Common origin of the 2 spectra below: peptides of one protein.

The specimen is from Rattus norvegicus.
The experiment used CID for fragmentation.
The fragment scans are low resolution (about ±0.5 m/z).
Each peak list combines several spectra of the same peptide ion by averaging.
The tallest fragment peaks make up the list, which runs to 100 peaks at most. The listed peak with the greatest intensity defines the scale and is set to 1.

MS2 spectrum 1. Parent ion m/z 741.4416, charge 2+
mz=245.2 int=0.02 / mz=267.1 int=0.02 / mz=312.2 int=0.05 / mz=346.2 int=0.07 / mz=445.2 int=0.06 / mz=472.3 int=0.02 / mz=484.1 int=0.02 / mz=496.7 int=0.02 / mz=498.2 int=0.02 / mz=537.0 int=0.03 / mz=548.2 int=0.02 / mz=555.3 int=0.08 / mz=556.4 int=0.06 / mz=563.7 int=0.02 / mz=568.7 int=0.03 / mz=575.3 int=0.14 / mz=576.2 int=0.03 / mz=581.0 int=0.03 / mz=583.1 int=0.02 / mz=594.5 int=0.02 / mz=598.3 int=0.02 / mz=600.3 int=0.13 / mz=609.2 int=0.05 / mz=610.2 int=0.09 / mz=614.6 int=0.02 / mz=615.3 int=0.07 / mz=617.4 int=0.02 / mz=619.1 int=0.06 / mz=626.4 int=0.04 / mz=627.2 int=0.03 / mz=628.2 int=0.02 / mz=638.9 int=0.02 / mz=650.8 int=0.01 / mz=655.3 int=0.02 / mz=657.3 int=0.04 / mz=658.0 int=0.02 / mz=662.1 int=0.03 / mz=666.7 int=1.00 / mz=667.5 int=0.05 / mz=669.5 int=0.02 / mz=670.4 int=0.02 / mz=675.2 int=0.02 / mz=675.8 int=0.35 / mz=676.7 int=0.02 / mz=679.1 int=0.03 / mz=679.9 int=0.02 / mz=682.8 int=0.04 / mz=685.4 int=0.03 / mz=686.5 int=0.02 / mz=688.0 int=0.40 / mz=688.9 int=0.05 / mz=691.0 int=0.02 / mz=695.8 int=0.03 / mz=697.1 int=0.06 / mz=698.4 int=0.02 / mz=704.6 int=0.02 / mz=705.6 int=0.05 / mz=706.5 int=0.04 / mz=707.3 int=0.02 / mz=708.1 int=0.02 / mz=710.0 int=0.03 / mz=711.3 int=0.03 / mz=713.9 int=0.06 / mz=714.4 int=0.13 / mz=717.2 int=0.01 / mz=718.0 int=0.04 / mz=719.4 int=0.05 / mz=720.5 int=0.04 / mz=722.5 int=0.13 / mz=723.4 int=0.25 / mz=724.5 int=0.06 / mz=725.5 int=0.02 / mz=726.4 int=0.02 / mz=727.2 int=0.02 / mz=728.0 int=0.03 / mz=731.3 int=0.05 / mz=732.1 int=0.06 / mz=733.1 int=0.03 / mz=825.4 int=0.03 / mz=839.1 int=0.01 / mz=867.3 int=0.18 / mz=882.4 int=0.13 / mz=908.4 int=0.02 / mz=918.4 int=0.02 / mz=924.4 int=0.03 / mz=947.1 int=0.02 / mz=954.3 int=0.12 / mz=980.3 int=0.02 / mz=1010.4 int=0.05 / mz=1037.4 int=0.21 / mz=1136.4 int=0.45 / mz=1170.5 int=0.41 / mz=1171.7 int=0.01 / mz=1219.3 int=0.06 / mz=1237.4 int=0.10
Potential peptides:
* VLVC[Carbamidomethyl]GAGPIGIVTLL (prob. 0.99)
Labelled peaks: 312.2: b3; 346.2: y3; 445.2: y4; 600.3: b6; 615.3: y6; 657.3: b7; 825.4: y8; 867.3: b9; 882.4: y9; 924.4: b10; 1010.4: y11; 1037.4: b11; 1136.4: b12; 1170.5: y12; 1171.7: y12+i; 1237.4: b13

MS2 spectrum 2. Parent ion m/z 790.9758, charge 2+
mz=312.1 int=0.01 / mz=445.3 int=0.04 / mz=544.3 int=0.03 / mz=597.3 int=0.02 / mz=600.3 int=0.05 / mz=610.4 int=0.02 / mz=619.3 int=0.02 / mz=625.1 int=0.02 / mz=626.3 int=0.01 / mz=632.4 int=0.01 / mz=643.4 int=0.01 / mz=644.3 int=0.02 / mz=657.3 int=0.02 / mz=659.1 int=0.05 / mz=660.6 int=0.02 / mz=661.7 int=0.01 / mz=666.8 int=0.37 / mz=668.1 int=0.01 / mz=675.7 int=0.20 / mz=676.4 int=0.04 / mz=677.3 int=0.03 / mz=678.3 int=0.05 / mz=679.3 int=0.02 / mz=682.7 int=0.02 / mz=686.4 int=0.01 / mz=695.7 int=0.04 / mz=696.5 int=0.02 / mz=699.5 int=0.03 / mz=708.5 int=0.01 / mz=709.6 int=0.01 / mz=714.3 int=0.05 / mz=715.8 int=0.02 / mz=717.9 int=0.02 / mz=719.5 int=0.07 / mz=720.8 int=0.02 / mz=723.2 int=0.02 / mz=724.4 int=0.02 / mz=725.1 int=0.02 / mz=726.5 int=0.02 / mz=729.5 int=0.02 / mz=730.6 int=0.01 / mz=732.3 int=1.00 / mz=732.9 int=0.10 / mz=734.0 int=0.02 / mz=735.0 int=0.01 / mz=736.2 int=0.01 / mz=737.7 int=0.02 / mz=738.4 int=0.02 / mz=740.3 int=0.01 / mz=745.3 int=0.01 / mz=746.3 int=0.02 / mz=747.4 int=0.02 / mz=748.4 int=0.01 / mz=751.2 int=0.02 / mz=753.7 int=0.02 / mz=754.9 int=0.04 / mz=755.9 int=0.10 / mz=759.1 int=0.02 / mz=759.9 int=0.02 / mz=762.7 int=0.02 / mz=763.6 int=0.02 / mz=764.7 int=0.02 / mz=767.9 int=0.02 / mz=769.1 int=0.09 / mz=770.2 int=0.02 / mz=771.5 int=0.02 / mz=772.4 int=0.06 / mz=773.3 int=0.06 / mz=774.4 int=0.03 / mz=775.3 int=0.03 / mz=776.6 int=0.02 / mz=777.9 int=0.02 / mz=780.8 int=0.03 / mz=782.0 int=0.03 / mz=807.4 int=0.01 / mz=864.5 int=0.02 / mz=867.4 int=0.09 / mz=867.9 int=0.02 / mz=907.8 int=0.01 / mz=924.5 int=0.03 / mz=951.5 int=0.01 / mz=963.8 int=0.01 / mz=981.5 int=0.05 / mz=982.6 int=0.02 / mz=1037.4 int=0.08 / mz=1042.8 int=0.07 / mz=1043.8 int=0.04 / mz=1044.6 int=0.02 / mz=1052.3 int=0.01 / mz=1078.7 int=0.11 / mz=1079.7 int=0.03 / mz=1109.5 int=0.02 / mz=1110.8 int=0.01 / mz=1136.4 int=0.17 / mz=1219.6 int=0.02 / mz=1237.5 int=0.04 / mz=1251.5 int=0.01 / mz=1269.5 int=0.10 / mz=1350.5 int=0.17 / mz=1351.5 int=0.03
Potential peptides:
* VLVC[Carbamidomethyl]GAGPIGIVTLLV (prob. 0.99)
Labelled peaks: 445.3: y4; 544.3: y5; 600.3: b6; 714.3: y7; 867.4: b9; 981.5: y10; 982.6: y10+i; 1037.4: b11; 1109.5: y12; 1136.4: b12; 1237.5: b13; 1269.5: y13; 1350.5: b14; 1351.5: b14+i

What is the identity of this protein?
Sorbitol dehydrogenase (Sord, P27867).

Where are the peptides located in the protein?
VLVCGAGPIGIVTLL (176-190), VLVCGAGPIGIVTLLV (176-191).

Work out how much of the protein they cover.
4% (16 of 357 residues).